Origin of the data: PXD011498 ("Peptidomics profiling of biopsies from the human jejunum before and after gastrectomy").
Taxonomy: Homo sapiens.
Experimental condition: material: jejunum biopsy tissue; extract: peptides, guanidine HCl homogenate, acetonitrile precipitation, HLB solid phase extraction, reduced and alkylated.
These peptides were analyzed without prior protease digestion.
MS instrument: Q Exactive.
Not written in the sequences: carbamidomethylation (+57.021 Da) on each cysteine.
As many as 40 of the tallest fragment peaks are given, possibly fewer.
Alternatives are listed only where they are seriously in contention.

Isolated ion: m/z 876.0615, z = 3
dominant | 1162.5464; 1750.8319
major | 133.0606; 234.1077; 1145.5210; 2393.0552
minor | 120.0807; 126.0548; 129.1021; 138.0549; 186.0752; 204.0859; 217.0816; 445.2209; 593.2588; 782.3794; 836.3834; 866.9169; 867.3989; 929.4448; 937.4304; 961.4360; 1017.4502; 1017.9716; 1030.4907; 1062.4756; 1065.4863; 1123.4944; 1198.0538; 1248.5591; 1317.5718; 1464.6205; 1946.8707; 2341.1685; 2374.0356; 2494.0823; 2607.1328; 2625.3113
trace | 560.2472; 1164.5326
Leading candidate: GCKVDNSSLTGESEPQTRSPDFTN
Confidence: 99%
Modifications: only the fixed ones; Precursor error: +0.5 ppm; Matched intensity: 61%; Backbone bonds with an ion: 14 of 23; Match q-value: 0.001; Protein's organism: Homo sapiens; Residues whose order the peaks leave open: G1-V4, N6-L9, G11-E12, S13-E14, P20-D21
Peak annotations: immonium F (120.0807) | y1 (133.0606) | y2-NH3 (217.0816) | y2 (234.1077) | b4 (445.2209) | b5 (560.2472) | y5 (593.2588) | y7 (836.3834) | y8 (937.4304) | b9 (961.4360) | b19++ (1017.4502) | b10 (1062.4756) | y9 (1065.4863) | b21++ (1123.4944) | y10-NH3 (1145.5210) | y10 (1162.5464) | b12 (1248.5591) | b13-H2O (1317.5718) | b14 (1464.6205) | b18 (1946.8707) | b22 (2393.0552) | b23 (2494.0823)